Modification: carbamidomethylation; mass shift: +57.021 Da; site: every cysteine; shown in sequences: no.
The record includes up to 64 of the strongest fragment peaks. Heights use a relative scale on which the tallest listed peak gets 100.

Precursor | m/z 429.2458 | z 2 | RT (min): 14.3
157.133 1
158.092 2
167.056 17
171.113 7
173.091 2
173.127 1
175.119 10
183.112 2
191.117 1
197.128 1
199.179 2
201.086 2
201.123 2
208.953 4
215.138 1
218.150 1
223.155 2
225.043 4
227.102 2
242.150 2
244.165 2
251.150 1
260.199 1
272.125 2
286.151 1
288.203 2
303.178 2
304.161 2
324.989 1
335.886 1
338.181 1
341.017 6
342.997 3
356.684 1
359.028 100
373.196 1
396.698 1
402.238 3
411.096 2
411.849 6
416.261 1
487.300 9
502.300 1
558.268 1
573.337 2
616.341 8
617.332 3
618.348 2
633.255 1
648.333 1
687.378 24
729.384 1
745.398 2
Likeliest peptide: AVAEAIQR
Estimated probability: 99%
Mods: none
Monoisotopic mass: 856.4767 Da
Cleavages seen: 6 of 7
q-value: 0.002
Order not shown by the fragments: A1-V2
Identified fragments:
158.092,y1-NH3
171.113,b2
175.119,y1
242.150,b3
272.125,AEA internal
286.151,y2-NH3
303.178,y2
416.261,y3
487.300,y4
616.341,y5
687.378,y6

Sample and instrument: The analysed material came from Nicotiana benthamiana. Sample conditions: material: leaf; treatment: biotin labelling; time: 30 min; extract: streptavidin enrichment of biotinylated proteins. The protease here was trypsin. Which instrument and fragmentation? Q Exactive and HCD.